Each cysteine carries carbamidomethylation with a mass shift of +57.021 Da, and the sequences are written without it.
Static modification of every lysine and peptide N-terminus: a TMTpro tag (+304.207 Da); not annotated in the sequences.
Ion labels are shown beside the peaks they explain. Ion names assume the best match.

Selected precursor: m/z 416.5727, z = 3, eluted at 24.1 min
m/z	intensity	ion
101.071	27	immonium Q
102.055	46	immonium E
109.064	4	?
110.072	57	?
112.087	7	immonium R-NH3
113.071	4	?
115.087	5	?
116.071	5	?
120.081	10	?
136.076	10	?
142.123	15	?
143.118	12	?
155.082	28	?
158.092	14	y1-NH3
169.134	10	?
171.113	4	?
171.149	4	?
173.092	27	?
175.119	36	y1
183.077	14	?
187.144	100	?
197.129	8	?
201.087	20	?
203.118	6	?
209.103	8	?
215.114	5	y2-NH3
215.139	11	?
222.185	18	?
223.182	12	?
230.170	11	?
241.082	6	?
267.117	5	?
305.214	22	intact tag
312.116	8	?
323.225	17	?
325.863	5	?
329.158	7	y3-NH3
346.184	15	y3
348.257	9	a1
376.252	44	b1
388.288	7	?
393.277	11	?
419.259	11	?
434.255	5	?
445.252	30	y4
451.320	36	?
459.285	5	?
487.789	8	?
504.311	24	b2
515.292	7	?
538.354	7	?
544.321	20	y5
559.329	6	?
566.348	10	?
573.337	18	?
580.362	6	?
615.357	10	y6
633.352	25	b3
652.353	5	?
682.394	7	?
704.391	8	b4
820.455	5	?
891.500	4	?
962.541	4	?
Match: AQEAVVNGR (99%)
PTMs: only the fixed ones
Formula: C46[13C]7H91N15[15N]2O17
Observed mass: 1246.696 Da
Order taken from the database: N7-G8

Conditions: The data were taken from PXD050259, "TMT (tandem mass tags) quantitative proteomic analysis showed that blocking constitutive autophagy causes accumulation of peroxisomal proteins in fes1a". Sample origin: Arabidopsis thaliana. The sample: material: seedlings; medium: MS solid medium. Digestion protease: trypsin. Peptides were fragmented with HCD and the spectra were recorded on Q Exactive HF.